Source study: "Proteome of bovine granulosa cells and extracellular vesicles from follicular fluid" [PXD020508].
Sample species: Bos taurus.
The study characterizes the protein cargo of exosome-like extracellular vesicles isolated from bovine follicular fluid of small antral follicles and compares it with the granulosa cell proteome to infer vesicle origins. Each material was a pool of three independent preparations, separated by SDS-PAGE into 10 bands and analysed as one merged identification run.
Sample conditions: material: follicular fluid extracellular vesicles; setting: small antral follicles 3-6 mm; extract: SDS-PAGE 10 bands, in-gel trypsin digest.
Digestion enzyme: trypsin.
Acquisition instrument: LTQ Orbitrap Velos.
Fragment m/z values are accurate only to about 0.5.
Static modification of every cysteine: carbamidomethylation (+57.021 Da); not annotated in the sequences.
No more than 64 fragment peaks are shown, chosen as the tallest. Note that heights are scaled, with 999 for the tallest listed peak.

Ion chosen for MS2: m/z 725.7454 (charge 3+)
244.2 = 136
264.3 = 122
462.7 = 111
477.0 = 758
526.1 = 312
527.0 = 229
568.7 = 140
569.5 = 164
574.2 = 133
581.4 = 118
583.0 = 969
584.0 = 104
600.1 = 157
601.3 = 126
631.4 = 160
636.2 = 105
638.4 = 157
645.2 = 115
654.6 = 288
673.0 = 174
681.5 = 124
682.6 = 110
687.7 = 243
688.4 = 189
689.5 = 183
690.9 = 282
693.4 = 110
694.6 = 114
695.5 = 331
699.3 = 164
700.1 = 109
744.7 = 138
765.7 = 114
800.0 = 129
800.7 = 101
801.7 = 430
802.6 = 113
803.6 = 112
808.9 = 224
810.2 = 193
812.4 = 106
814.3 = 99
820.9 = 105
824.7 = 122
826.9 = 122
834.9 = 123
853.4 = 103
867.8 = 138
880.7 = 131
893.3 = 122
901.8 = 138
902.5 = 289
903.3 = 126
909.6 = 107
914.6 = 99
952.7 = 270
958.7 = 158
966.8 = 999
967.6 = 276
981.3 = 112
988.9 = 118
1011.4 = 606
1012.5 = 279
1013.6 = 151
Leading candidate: RRVNSLPEVLPILNSNEPK
How sure: firm, 99%
Next best: none found
PTMs: none
Monoisotopic mass: 2174.2172 Da
Matched intensity: 40%
Bond coverage: 5 of 18
From protein: Integrin alpha-6 (ITGA6, E1BFQ6)
Protein positions: 634-652
Stretches of unproven order: R1-E8, V9-L10, N14-E17, P18-K19
Marked peaks: 244.2 -> y2, 477.0 -> b8++, 526.1 -> b9++ or b4, 583.0 -> b10++, 631.4 -> b11++, 744.7 -> b13++, 801.7 -> b14++ or y7, 914.6 -> y8, 952.7 -> b8, 966.8 -> b17++, 1011.4 -> y9, 1012.5 -> y9 M+1